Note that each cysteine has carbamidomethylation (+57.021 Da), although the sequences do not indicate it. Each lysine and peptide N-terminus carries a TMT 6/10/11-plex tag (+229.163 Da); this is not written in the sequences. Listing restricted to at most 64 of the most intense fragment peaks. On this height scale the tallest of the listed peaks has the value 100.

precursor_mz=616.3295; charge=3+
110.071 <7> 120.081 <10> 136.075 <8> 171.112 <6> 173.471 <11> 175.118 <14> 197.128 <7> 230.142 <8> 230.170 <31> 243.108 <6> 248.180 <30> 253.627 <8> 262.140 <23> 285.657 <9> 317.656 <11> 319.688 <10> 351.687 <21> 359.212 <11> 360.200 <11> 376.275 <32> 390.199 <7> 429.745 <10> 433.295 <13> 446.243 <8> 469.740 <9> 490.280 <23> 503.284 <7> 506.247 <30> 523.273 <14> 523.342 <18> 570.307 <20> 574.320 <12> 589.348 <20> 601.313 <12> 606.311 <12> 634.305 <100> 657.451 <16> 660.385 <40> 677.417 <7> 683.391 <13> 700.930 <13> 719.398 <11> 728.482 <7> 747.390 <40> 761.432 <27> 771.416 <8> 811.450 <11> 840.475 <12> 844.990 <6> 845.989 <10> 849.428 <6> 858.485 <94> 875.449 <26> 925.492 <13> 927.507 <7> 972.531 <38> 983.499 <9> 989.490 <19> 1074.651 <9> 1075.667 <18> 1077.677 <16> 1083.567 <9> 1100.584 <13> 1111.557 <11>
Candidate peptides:
- EM(ox)QIQNPTAVMIAR | 99%
Intensity explained: 59%
Protein's organism: Chaetomium thermophilum
Observed mass: 1845.967 Da
Ion assignments:
110.071 <7>(unknown) 120.081 <10>(unknown) 136.075 <8>(unknown) 171.112 <6>(int. AV) 173.471 <11>(unknown) 175.118 <14>(y1) 197.128 <7>(unknown) 230.142 <8>(unknown) 230.170 <31>(intact tag) 243.108 <6>(int. QN) 248.180 <30>(unknown) 253.627 <8>(unknown) 262.140 <23>(unknown) 285.657 <9>(unknown) 317.656 <11>(unknown) 319.688 <10>(unknown) 351.687 <21>(unknown) 359.212 <11>(b1) 360.200 <11>(unknown) 376.275 <32>(unknown) 390.199 <7>(unknown) 429.745 <10>(y8++) 433.295 <13>(unknown) 446.243 <8>(unknown) 469.740 <9>(unknown) 490.280 <23>(y4) 503.284 <7>(unknown) 506.247 <30>(b2) 523.273 <14>(unknown) 523.342 <18>(unknown) 570.307 <20>(b3-CH4SO) 574.320 <12>(unknown) 589.348 <20>(y5) 601.313 <12>(unknown) 606.311 <12>(a3) 634.305 <100>(b3) 657.451 <16>(unknown) 660.385 <40>(y6) 677.417 <7>(unknown) 683.391 <13>(b4-CH4SO) 700.930 <13>(unknown) 719.398 <11>(a4) 728.482 <7>(unknown) 747.390 <40>(b4) 761.432 <27>(y7) 771.416 <8>(unknown) 811.450 <11>(b5-CH4SO) 840.475 <12>(y8-H2O) 844.990 <6>(unknown) 845.989 <10>(unknown) 849.428 <6>(unknown) 858.485 <94>(y8) 875.449 <26>(b5) 925.492 <13>(b6-CH4SO) 927.507 <7>(unknown) 972.531 <38>(y9) 983.499 <9>(unknown) 989.490 <19>(b6) 1074.651 <9>(unknown) 1075.667 <18>(unknown) 1077.677 <16>(unknown) 1083.567 <9>(y10-NH3) 1100.584 <13>(y10) 1111.557 <11>(unknown)

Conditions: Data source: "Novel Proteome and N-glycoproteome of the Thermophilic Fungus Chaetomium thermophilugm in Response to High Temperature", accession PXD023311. The sample analysed here came from Thermochaetoides thermophila. Enzymatic digestion was performed using trypsin. Peptides were fragmented with HCD and the spectra were recorded on Q Exactive Plus.